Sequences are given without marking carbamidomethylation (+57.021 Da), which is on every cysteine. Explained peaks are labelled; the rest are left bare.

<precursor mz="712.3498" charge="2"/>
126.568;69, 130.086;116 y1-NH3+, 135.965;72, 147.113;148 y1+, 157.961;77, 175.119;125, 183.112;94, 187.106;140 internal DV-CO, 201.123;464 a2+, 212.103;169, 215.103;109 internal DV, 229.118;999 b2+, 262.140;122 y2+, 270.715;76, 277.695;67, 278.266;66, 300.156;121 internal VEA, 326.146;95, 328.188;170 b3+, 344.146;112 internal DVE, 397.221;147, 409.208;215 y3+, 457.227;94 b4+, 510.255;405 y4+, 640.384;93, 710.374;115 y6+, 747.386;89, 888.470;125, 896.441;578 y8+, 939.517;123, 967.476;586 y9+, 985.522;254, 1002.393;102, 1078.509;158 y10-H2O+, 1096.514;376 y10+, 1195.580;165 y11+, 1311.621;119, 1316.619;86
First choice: LDVEAGETVTFDK (0.99)
Modified residues: none
Formula: C62H98N14O24
Theoretical neutral mass: 1422.6878 Da
Precursor mass error: -2.0 ppm
Share of listed intensity explained: 72%
Backbone bonds with an ion: 9 of 12
Precursor neutral mass: 1422.685 Da
Order not fixed by the main ion series: L1-D2, G6-E7, T8-V9

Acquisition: The digesting enzyme was trypsin. The instrument in this experiment was Q Exactive HF; ions were fragmented by HCD.